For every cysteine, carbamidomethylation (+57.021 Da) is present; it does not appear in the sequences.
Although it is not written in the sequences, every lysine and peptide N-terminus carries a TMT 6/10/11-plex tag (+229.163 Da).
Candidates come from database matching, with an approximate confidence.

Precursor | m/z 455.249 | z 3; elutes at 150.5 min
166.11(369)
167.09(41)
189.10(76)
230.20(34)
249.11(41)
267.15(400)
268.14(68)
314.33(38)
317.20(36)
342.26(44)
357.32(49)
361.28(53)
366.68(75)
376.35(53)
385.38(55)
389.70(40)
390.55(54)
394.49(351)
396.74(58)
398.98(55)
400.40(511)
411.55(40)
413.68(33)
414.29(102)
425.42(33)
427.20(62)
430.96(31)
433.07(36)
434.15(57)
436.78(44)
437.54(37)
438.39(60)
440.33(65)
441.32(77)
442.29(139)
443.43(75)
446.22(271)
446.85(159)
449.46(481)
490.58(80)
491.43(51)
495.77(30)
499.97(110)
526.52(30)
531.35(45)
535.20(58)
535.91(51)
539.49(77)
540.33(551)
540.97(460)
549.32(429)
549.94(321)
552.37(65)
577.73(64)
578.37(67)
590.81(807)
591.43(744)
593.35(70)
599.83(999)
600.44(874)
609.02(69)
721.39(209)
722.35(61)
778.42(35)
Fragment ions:
y1+	166.11
y2+	267.15
b2+	490.58
b6++	499.97
b7++	549.32
b8++	599.83
b8+++	400.40
prec-H2O+++	449.46
Candidate: FLHFHSVTF
P(correct): 85%
Runners-up: none of these 15%
PTMs: only the fixed ones
Calculated monoisotopic mass: 1362.7287 Da
Cleavages seen: 4 of 8
Residues the ladder does not order: F1-L2, H3-S6

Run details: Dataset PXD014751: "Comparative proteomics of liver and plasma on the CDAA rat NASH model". Origin (species): Rattus norvegicus. Recorded for this sample: strain: Han Wistar (RjHan:WI); time: 12 weeks on diet; diet: CDAA and CSAA animals mixed in one TMT plex. Cleaved with trypsin. Data were collected with CID fragmentation on Orbitrap Fusion Lumos. Expect fragment mass errors of up to 0.5 m/z.